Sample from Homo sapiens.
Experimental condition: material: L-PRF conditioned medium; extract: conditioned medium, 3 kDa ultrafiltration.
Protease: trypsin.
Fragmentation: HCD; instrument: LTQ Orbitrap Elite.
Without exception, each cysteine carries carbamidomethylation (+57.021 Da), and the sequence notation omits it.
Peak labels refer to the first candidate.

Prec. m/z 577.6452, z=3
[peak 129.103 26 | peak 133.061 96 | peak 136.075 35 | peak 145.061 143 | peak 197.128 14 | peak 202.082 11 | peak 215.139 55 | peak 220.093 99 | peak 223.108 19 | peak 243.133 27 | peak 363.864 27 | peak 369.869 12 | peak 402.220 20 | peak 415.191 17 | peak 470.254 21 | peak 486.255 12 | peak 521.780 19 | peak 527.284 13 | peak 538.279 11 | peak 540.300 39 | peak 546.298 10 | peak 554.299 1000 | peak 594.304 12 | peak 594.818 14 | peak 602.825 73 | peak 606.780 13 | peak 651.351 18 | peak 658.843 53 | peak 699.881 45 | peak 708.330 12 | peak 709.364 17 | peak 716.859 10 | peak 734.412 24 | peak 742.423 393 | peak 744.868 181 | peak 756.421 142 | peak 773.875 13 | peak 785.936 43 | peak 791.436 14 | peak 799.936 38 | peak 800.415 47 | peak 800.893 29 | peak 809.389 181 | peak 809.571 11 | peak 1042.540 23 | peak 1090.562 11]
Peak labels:
133.061: y2
145.061: internal-SG
202.082: y3-H2O
220.093: y3
415.191: b3
470.254: b8++
527.284: y6
554.299: b10++
602.825: b11++
651.351: b12++
699.881: b13++
756.421: b14++
799.936: b15++
1090.562: b10-NH3
Top hit: REEAPSLRPAPPPISGG
Chance of being right: 0.99
Next best: n/a
Mods: none
Elemental formula: C75H123N23O24
Theoretical neutral mass: 1729.9111 Da
Precursor mass error: +1.5 ppm
Cleavages seen: 8 of 16
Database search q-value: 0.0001
Peptide ends: one end was not made by the enzyme